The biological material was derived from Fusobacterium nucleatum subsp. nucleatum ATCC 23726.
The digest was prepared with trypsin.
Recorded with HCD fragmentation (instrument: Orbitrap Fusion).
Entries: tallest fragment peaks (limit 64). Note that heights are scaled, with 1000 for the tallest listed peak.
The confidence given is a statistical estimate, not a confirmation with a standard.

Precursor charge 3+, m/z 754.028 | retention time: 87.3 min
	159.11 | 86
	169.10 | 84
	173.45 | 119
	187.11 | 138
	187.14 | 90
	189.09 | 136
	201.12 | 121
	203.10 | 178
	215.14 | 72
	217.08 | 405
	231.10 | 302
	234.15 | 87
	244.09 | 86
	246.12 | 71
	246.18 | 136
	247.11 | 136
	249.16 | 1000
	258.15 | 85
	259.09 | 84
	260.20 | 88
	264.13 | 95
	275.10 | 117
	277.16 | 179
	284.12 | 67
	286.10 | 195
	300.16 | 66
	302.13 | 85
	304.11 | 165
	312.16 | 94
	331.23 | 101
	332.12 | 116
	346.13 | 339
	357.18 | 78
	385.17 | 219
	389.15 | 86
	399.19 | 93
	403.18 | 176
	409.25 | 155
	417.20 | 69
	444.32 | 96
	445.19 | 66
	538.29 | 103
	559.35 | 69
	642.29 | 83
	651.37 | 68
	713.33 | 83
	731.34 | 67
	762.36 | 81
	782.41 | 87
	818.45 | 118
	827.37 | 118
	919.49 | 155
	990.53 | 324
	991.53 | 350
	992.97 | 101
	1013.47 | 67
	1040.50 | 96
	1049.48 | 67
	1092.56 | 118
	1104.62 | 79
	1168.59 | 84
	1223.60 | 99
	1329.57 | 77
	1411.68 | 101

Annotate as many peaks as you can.
y2 +VK 246.18 | y3 +Y 409.25 | y4 +E 538.29 | y5 +L 651.37 | y6 +M 782.41 | y8 +EE 1040.50 | y9 +K 1168.59 | y11 +NE 1411.68 | b2 +YL 277.16 | a2 249.16 | int. SEE 346.13 | int. EVQ 357.18 | int. SEEV 445.19

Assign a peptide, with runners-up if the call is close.
YLSEEVQNEKEEMLEYVK - very strong, 99%